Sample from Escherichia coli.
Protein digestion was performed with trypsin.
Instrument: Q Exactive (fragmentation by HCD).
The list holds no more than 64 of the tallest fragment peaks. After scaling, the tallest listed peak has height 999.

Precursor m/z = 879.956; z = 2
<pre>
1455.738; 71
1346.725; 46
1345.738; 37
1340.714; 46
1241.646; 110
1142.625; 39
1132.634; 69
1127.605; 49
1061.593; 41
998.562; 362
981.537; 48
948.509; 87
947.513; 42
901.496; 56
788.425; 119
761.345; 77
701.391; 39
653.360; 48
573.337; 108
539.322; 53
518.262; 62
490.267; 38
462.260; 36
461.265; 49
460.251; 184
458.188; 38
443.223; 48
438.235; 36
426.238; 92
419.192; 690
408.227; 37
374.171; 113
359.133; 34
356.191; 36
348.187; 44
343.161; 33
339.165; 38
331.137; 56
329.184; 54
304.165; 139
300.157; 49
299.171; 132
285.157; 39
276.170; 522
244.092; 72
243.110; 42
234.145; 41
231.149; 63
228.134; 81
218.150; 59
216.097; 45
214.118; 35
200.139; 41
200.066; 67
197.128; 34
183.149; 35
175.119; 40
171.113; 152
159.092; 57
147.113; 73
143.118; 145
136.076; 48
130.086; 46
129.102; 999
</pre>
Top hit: (+57.02)-VFDVNEPLSQINQAK (prob. 0.75)
Peaks accounted for: 129.10: a1; 130.09: y1-NH3; 147.11: y1; 200.14: y2-H2O; 214.12: int. VN; 216.10: int. SQ; 218.15: y2; 228.13: int. IN; 243.11: int. NQ; 244.09: int. NE; 276.17: a2; 304.17: b2; 329.18: y3-NH3; 343.16: int. VNE; 356.19: int. QIN; 419.19: b3; 443.22: y4-NH3; 458.19: int. DVNE; 460.25: y4; 490.27: a4; 518.26: b4; 539.32: int. PLSQI; 573.34: y5; 653.36: int. PLSQIN; 701.39: y6; 761.35: b6; 788.43: y7; 981.54: y9-NH3; 998.56: y9; 1127.61: y10; 1241.65: y11; 1340.71: y12; 1455.74: y13